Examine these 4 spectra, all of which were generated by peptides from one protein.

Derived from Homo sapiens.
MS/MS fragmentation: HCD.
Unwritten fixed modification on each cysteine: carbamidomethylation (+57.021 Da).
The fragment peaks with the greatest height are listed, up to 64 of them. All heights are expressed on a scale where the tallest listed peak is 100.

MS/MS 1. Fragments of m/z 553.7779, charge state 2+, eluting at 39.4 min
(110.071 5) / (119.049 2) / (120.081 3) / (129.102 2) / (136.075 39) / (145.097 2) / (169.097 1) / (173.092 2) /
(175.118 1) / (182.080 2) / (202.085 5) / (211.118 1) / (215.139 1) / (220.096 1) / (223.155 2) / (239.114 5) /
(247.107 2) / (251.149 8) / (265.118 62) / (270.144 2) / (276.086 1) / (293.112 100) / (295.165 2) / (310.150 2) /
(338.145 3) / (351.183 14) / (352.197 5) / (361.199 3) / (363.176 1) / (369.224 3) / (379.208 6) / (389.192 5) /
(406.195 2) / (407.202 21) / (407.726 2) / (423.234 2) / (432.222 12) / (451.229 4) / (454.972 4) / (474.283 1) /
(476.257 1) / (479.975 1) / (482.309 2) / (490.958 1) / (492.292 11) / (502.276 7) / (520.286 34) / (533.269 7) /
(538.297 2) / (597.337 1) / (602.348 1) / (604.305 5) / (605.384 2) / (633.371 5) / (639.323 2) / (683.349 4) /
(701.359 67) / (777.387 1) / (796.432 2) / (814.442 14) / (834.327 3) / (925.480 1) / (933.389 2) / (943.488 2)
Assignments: 182.080 [y1+ +Y], 295.165 [y2+ +L], 432.222 [y3+ +H], 533.269 [y4+ +T], 604.305 [y5+ +A], 701.359 [y6+ +P], 351.183 [y6++], 814.442 [y7+ +I], 407.726 [y7++], 943.488 [y8+ +E], 293.112 [b2+ +YE], 406.195 [b3+ +I], 925.480 [b8+], 683.349 [y6-H2O+], 796.432 [y7-H2O+], 265.118 [a2+], 145.097 [internal AT-CO], 169.097 [internal PA], 173.092 [internal AT], 211.118 [internal TH-CO], 223.155 [internal HL-CO], 239.114 [internal TH], 251.149 [internal HL], 270.144 [internal PAT], 310.150 [internal ATH], 352.197 [internal THL], 407.202 [internal PATH], 423.234 [internal ATHL], 520.286 [internal PATHL], 110.071 [imm. H], 136.075 [imm. Y]
Rank 1: YEIPATHLY - 0.99

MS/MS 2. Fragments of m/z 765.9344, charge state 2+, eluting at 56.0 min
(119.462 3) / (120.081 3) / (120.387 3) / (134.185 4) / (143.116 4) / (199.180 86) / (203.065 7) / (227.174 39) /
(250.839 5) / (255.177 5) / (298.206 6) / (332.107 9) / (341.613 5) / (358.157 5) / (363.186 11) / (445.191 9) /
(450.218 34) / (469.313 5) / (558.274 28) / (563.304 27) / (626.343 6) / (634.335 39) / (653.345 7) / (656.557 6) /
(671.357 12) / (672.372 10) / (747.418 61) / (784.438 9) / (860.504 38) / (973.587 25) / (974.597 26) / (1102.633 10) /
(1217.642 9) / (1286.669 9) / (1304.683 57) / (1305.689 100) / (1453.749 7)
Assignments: 363.186 [y3+ +SEK], 450.218 [y4+ +S], 563.304 [y5+ +L], 634.335 [y6+ +A], 747.418 [y7+ +L], 860.504 [y8+ +L], 973.587 [y9+ +L], 1102.633 [y10+ +E], 1217.642 [y11+ +D], 1304.683 [y12+ +S], 227.174 [b2+ +LL], 558.274 [b5+ +SDE], 671.357 [b6+ +L], 784.438 [b7+ +L], 1286.669 [y12-H2O+], 653.345 [b6-H2O+], 199.180 [a2+], 203.065 [internal SD], 332.107 [internal SDE], 358.157 [internal DEL], 445.191 [internal LSDE], 974.597 [y9+ isotope]
Rank 1: LLSDELLLALSSEK - 0.99

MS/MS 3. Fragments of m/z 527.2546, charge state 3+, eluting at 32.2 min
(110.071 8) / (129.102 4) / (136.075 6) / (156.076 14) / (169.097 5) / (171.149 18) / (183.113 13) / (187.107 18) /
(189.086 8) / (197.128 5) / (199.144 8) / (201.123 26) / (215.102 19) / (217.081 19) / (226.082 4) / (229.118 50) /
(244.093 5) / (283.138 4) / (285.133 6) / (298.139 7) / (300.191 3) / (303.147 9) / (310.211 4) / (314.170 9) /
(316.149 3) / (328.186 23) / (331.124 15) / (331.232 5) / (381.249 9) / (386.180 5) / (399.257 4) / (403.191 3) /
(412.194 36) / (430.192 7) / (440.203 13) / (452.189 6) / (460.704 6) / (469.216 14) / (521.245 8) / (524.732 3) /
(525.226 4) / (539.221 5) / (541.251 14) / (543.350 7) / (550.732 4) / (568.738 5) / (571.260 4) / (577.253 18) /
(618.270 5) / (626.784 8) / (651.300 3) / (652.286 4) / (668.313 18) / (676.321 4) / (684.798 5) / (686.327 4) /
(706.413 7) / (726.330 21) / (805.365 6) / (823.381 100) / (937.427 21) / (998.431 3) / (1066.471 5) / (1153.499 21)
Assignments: 156.076 [y1+ +H], 303.147 [y2+ +F], 440.203 [y3+ +H], 541.251 [y4+ +T], 726.330 [y6+ +GQ], 823.381 [y7+ +P], 412.194 [y7++], 937.427 [y8+ +N], 469.216 [y8++], 1066.471 [y9+ +E], 1153.499 [y10+ +S], 577.253 [y10++], 626.784 [y11++ +V], 676.321 [y12++ +V], 229.118 [b2+ +ID], 328.186 [b3+ +V], 285.133 [y2-H2O+], 651.300 [y5-H2O+], 652.286 [y5-NH3+], 805.365 [y7-H2O+], 403.191 [y7-H2O++], 460.704 [y8-NH3++], 524.732 [y9-H2O++], 525.226 [y9-NH3++], 568.738 [y10-NH3++], 618.270 [y11-NH3++], 201.123 [a2+], 300.191 [a3+], 521.245 [precursor-H2O+++], 169.097 [internal VS-H2O], 171.149 [internal VV-CO], 187.107 [internal VS], 189.086 [internal SE-CO], 199.144 [internal VV], 215.102 [internal DV], 217.081 [internal SE], 226.082 [internal EN-H2O], 244.093 [internal EN], 283.138 [internal PGQ], 298.139 [internal VSE-H2O], 314.170 [internal DVV], 316.149 [internal VSE], 331.124 [internal SEN], 386.180 [internal THF], 430.192 [internal VSEN], 668.313 [internal PGQTHF], 110.071 [imm. H]
Rank 1: IDVVSENPGQTHFH - 0.99

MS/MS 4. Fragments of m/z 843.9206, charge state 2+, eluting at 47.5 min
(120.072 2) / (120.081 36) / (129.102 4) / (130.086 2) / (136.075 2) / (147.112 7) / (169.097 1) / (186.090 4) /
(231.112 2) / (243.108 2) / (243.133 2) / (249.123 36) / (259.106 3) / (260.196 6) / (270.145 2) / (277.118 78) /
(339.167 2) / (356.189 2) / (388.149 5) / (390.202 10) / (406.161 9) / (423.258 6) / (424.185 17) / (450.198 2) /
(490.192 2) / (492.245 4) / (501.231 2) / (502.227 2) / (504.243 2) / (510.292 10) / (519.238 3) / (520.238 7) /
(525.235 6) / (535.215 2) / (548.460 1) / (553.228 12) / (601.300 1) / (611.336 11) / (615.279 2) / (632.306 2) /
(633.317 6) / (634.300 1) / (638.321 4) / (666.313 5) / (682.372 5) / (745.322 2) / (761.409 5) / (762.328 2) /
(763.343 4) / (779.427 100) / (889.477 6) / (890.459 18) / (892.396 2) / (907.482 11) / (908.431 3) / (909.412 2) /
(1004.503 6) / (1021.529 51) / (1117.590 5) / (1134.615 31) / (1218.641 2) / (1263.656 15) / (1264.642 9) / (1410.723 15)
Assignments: 147.112 [y1+ +K], 260.196 [y2+ +L], 423.258 [y3+ +Y], 510.292 [y4+ +S], 611.336 [y5+ +T], 682.372 [y6+ +A], 779.427 [y7+ +P], 907.482 [y8+ +Q], 1021.529 [y9+ +N], 1134.615 [y10+ +L], 1263.656 [y11+ +E], 1410.723 [y12+ +F], 277.118 [b2+ +FE], 424.185 [b3+ +F], 553.228 [b4+ +E], 666.313 [b5+ +L], 129.102 [y1-H2O+], 130.086 [y1-NH3+], 761.409 [y7-H2O+], 889.477 [y8-H2O+], 890.459 [y8-NH3+], 1004.503 [y9-NH3+], 1117.590 [y10-NH3+], 259.106 [b2-H2O+], 535.215 [b4-H2O+], 249.123 [a2+], 525.235 [a4+], 638.321 [a5+], 169.097 [internal PA], 243.108 [internal NQ], 243.133 [internal EL], 270.145 [internal PAT], 356.189 [internal LNQ], 388.149 [internal EFE-H2O], 390.202 [internal FEL], 406.161 [internal EFE], 504.243 [internal FELN], 520.238 [internal PATSY], 120.081 [imm. F], 136.075 [imm. Y]
Rank 1: FEFELNQPATSYLK - 0.99

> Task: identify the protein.
F-box/LRR-repeat protein 3 (FBXL3, Q9UKT7).

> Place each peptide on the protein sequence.
FEFELNQPATSYLK (79-92), LLSDELLLALSSEK (235-248), IDVVSENPGQTHFH (257-270), YEIPATHLY (306-314).

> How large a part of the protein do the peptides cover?
51 of 428 residues (12%).